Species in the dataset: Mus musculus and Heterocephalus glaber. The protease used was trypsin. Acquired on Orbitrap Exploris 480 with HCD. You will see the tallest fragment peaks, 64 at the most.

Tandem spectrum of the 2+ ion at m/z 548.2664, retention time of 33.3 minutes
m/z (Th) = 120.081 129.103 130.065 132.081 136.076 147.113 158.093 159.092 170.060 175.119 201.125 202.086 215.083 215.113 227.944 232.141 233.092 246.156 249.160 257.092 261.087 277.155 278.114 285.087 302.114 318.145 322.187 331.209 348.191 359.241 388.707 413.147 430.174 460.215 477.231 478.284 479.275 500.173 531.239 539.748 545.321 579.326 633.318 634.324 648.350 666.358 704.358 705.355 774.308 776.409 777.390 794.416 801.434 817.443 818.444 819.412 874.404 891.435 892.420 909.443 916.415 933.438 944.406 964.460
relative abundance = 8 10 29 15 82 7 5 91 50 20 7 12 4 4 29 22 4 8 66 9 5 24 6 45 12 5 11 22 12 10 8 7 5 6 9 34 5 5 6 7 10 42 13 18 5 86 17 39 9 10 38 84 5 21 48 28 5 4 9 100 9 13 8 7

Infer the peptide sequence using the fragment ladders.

Converting the precursor at m/z 548.2664 (2+) to neutral mass gives 1094.518 Da.

The y series goes from the C-terminus, and its starting value is water plus a proton (19.018):
y1 175.119: +156.101 = R
y2 232.141: +57.022 = G
y3 331.209: +99.068 = V
y5 579.326: +248.117 = a mass that would fit F + T
y6 666.358: +87.032 = S
y7 794.416: +128.058 = Q
y8 909.443: +115.027 = D
End of the y ladder to MH+: 186.08 = W

The b ions, taken from the N-terminus, build up from a proton (1.007):
b2 302.114: +301.107 = a mass that would fit D + W
b3 430.174: +128.060 = Q

Reading, N- to C-terminus: WDQS[248.117]VGR (unresolved stretches are given as masses).

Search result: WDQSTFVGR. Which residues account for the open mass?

248.117 = TF (calculated 248.116)
Its calculated mass is 1094.515 Da, and the precursor gives 1094.518.

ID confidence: very high
Peak identities:
120.081: imm F
158.093: y1-NH3+
159.092: imm W
175.119: y1+
215.113: y2-NH3+
232.141: y2+
302.114: b2+
331.209: y3+
348.191: int. TFV
388.707: y7-H2O++
413.147: b3-NH3+
430.174: b3+
500.173: b4-NH3+
539.748: precursor-NH3++
579.326: y5+
648.350: y6-H2O+
666.358: y6+
776.409: y7-H2O+
777.390: y7-NH3+
794.416: y7+
891.435: y8-H2O+
892.420: y8-NH3+
909.443: y8+